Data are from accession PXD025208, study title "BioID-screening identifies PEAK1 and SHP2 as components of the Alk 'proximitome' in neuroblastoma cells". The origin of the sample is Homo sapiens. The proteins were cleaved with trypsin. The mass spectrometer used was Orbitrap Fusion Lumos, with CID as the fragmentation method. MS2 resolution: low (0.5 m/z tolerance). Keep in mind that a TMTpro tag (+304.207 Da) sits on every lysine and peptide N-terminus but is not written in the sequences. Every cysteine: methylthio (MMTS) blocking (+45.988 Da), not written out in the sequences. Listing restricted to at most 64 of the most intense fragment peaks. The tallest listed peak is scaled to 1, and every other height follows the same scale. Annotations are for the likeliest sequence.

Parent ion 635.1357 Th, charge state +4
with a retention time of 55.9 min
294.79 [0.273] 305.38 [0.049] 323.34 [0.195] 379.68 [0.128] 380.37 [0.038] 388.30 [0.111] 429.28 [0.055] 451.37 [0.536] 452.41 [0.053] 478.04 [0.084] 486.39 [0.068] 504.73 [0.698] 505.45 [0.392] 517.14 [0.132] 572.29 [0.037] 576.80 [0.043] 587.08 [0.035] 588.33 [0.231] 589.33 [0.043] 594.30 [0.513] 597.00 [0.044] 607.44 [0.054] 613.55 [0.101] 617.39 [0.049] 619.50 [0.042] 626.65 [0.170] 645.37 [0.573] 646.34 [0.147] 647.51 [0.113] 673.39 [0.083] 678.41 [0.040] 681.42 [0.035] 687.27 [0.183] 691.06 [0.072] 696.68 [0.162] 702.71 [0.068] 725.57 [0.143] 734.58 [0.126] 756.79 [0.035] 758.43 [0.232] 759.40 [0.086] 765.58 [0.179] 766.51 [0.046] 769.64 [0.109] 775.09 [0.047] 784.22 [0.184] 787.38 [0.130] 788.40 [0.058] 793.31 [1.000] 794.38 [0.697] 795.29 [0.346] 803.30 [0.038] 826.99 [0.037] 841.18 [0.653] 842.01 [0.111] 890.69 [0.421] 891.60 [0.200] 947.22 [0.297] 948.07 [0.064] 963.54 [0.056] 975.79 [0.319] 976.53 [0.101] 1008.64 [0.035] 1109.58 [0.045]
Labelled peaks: 294.79 y2^2 | 323.34 y3^2 | 379.68 y4^2 | 429.28 y5^2 | 451.37 y1 | 452.41 y1+i | 486.39 y6^2 | 588.33 y2 | 589.33 y2+i | 597.00 b6^2 | 645.37 y3 | 646.34 y3+i | 673.39 y10^2 | 691.06 b8^2 | 696.68 b15^3 | 725.57 b9-18^2 | 734.58 b9^2 | 758.43 y4 | 759.40 y4+i | 765.58 y12^2 | 775.09 b10-18^2 | 784.22 b10^2 | 841.18 b11^2 | 890.69 b12^2 | 947.22 b13^2 | 975.79 b14^2 | 1008.64 b4
Candidate: SLAKPSTSSVNVLGHK
Confidence: 99%
Formula: C94[13C]21H196N24[15N]6O32; Monoisotopic mass: 2536.5159 Da; Precursor mass error: -0.9 ppm; Share of listed intensity explained: 47%; Backbone bonds with an ion: 10 of 15; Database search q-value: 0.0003; Species: Homo sapiens; Precursor neutral mass: 2536.514 Da; Residues the ladder does not order: S1-K4, P5-S6, T7-S8